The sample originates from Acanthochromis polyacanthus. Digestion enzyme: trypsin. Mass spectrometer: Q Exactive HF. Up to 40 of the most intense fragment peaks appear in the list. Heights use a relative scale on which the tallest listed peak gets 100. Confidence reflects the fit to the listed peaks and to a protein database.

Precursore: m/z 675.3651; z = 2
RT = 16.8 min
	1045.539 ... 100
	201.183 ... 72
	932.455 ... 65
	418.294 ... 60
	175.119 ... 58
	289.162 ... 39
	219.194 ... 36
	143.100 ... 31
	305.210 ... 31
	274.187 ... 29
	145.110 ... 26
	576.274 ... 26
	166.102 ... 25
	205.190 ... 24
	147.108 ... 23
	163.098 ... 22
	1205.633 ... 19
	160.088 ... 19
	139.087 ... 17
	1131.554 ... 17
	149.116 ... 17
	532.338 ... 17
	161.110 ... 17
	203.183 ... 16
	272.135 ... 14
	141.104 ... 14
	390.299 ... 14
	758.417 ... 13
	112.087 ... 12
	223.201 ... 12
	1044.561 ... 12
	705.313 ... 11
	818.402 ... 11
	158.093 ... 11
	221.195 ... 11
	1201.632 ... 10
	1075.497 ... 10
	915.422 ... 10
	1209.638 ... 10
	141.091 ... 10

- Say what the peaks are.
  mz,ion
112.087,imm. R-17
158.093,y1-17
175.119,y1
272.135,y2-17
289.162,y2
305.210,whole tag
390.299,a1
418.294,b1
532.338,b2
576.274,y5
705.313,y6
818.402,y7
915.422,y8-17
932.455,y8
1044.561,b7-17

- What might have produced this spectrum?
  [iTRAQ8plex]-INLETGENR
Estimated probability: 90%

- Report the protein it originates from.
  Low density lipoprotein receptor-related protein 1Aa (A0A3Q1GW65), residues 2066 to 2074 (not unique: other genes encoding it, 1).